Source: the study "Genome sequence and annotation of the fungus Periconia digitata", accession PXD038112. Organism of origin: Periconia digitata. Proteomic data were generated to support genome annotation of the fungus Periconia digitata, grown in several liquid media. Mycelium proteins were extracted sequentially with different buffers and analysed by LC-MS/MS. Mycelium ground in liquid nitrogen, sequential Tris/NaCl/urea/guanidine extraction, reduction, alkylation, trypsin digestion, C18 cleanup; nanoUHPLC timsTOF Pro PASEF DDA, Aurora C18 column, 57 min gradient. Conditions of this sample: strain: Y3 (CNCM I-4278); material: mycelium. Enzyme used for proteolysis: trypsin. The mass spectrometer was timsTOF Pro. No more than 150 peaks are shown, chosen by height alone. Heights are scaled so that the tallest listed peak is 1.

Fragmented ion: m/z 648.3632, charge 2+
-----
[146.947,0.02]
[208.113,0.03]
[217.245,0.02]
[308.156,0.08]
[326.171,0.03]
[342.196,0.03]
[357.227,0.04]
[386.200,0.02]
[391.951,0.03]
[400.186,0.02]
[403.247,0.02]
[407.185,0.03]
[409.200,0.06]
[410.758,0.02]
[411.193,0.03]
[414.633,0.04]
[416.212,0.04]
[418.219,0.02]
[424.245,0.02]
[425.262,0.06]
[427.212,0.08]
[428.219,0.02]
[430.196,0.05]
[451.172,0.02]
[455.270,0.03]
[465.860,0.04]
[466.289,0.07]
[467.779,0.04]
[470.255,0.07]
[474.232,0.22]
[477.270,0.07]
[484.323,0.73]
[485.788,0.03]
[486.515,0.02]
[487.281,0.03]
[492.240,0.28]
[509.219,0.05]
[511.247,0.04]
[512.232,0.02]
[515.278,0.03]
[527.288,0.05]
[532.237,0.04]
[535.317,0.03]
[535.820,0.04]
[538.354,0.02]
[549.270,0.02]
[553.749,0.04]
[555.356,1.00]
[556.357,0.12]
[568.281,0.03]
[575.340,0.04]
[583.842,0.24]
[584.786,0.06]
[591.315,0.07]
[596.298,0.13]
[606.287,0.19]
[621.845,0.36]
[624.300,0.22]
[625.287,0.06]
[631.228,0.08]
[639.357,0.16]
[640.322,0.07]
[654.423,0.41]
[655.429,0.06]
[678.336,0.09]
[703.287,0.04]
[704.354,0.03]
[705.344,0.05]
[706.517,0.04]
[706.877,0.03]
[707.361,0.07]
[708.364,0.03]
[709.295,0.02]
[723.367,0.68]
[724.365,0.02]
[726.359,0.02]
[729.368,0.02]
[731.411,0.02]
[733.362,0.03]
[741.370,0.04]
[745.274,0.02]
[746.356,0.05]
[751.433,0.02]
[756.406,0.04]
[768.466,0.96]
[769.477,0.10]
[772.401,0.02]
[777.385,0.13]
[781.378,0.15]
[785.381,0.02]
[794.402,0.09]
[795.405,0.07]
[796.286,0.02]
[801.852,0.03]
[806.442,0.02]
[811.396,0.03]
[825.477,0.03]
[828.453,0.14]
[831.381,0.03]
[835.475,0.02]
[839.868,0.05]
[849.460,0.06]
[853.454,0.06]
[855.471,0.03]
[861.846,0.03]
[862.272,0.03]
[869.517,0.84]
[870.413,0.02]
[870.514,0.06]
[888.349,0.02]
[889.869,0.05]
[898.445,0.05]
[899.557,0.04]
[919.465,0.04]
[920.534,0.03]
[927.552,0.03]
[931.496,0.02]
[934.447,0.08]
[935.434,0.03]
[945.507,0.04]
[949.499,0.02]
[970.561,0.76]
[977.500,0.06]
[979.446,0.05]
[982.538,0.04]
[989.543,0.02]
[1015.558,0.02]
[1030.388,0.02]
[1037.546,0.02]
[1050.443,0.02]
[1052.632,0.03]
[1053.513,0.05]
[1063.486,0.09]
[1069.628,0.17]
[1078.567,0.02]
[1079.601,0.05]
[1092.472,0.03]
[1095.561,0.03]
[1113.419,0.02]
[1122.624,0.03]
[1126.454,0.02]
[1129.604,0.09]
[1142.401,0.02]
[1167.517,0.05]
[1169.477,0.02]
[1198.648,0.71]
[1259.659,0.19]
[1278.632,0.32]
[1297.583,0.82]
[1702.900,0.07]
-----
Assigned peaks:
m/z 484.32: y4
m/z 555.36: y5 +A
m/z 654.42: y6 +V
m/z 768.47: y7 +N
m/z 869.52: y8 +T
m/z 970.56: y9 +T
m/z 485.79: y9++
m/z 1069.63: y10 +V
m/z 535.32: y10++
m/z 583.84: y11++ +P
m/z 326.17: b3 +EPV
m/z 427.21: b4 +T
m/z 741.37: b7 +TNV
m/z 751.43: y7-NH3
m/z 477.27: y9-NH3++
m/z 308.16: b3-H2O
m/z 409.20: b4-H2O
m/z 624.30: b6-H2O
m/z 723.37: b7-H2O
m/z 794.40: b8-H2O
m/z 639.36: prec-H2O++
m/z 386.20: int. TNVA
m/z 416.21: int. VTTN
m/z 428.22: b4 M+1
m/z 556.36: y5 M+1
m/z 655.43: y6 M+1
m/z 724.37: b7-H2O M+1
m/z 795.41: b8-H2O M+1
m/z 870.51: y8 M+1
Potential peptides: {"EPVTTNVAPIVR": "99%"}
Chemical formula: C57H98N16O18 | Error: -9.8 ppm | Share of listed intensity explained: 48% | Cleavages seen: 8 of 11 | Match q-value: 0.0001 | Protein match: Thioesterase domain-containing protein (PDIGIT_LOCUS1465, A0A9W4XQ14) | Neutral mass: 1294.712 Da | Residues the ladder does not order: P9-R12